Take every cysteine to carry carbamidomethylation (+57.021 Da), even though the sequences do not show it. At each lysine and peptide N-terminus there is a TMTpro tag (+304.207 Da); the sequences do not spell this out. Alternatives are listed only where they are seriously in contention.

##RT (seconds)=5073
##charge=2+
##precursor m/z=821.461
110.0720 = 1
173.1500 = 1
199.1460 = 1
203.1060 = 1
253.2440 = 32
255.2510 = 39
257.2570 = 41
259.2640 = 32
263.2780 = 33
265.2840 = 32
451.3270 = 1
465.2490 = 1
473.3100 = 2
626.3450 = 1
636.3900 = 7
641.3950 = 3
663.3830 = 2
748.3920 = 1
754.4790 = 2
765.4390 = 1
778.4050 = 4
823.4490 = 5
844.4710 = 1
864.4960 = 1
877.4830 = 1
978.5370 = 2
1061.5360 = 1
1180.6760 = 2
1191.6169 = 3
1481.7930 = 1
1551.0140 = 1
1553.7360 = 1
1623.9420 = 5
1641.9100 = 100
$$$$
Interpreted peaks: 451.3270 = y1 +K, 636.3900 = y3 +AN, 765.4390 = y4 +E, 864.4960 = y5 +V, 465.2490 = b1 +C, 663.3830 = b3 +VV, 778.4050 = b4 +D, 877.4830 = b5 +V, 1191.6169 = b8 +EAN, 1641.9100 = precursor
Plausible peptides:
1. CVVDVEANK (90%)
Monoisotopic mass: 1640.9053 Da; Intensity explained: 34%; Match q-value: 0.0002; Measured neutral mass: 1640.907 Da; Stretches of unproven order: A7-N8

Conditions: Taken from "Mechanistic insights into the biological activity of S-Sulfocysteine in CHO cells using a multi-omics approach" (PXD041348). Sample species: Cricetulus griseus. Conditions of this sample: run type: fraction series; strain: CHO-K1 GS; material: cells; extract: tryptic peptides, high pH reversed-phase fraction; fraction: fraction 2. Proteins were cut into peptides with trypsin. Data were collected on timsTOF Pro.